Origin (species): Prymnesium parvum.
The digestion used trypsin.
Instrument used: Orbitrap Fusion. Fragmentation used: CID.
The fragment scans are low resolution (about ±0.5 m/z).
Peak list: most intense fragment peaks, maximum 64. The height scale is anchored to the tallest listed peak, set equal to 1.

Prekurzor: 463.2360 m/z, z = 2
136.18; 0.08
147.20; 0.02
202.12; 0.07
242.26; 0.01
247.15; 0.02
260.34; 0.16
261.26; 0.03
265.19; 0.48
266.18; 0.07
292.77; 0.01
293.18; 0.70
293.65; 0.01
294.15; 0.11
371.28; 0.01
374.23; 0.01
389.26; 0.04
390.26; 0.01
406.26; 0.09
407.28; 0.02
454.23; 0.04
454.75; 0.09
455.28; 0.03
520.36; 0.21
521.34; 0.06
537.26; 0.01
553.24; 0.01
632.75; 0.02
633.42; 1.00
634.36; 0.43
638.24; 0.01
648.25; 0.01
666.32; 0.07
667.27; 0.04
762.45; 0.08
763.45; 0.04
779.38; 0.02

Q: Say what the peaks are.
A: 147.20: y1 | 260.34: y2 | 389.26: y3 | 520.36: y4 | 633.42: y5 | 762.45: y6 | 293.18: b2 | 406.26: b3 | 537.26: b4 | 666.32: b5 | 779.38: b6 | 242.26: y2-H2O | 265.19: a2 | 454.23: p-H2O^2+ | 390.26: y3 isotope | 407.28: b3 isotope | 521.34: y4 isotope | 634.36: y5 isotope | 667.27: b5 isotope | 763.45: y6 isotope

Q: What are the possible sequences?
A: YEIMEIK
Probability: 99%

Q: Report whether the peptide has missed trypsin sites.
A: Zero missed sites.

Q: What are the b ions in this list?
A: b2, b3, b4, b5 and b6.

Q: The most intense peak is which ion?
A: m/z 633.42 is identified as y5, representing the last 5 residues (IMEIK), charge 1+.

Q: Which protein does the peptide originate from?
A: Uncharacterized protein (AB1Y20_015183, A0AB34JWB3), residues 63 to 69 (not unique: other genes encoding it, 4).